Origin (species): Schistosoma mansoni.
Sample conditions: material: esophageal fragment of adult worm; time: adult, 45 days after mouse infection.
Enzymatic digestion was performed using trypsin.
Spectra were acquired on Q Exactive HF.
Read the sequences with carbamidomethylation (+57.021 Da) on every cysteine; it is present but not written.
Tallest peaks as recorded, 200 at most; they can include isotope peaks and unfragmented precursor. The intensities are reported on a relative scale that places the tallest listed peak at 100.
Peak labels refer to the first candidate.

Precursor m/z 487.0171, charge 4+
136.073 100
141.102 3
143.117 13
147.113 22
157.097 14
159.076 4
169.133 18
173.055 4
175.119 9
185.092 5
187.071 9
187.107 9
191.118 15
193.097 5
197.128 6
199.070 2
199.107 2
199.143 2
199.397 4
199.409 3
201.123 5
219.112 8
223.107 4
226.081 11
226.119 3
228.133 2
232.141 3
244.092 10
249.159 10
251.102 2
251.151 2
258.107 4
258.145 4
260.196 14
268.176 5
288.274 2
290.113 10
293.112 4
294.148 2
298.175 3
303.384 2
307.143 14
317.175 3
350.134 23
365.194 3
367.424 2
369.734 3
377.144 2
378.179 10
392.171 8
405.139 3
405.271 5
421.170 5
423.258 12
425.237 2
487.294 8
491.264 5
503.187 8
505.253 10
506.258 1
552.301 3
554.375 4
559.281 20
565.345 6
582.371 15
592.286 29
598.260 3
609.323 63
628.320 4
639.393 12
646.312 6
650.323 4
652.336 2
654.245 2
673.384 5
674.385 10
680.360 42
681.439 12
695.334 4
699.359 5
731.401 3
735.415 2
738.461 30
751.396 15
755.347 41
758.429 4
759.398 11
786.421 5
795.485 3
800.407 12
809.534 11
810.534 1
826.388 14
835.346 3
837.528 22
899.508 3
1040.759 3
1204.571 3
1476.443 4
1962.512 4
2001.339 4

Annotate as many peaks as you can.
y1 = 147.113 | y2 = 260.196 | y3 = 423.258 | y4 = 552.301 | y5 = 609.323 | y6 = 680.360 | y7 = 751.396 | b5 = 582.371 | b6 = 681.439 | b7 = 738.461 | b7^2 = 369.734 | b8 = 837.528 | b2-NH3 = 268.176 | b5-NH3 = 565.345 | a5 = 554.375 | a8 = 809.534 | internal VG = 157.097 | internal GE-CO = 159.076 | internal GE = 187.071 | internal PT = 199.107 | internal VV = 199.143 | internal TV = 201.123 | internal NE-H2O = 226.081 | internal NE = 244.092 | internal AGE = 258.107 | internal EY = 293.112 | internal PTV = 298.175 | internal GEY = 350.134 | internal AGEY = 421.170 | immonium Y = 136.073 | a8 isotope = 810.534

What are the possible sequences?
KRPTVVGVNENAAGEYIK (0.99)
Apparently also in the isolation window: FAYSICGR, charge 2, m/z 487.23; its peaks: y1 = 175.119 | b2 = 219.112 | y2 = 232.141 | y3 = 392.171 | y4 = 505.253 | y5 = 592.286 | y6 = 755.347 | y7 = 826.388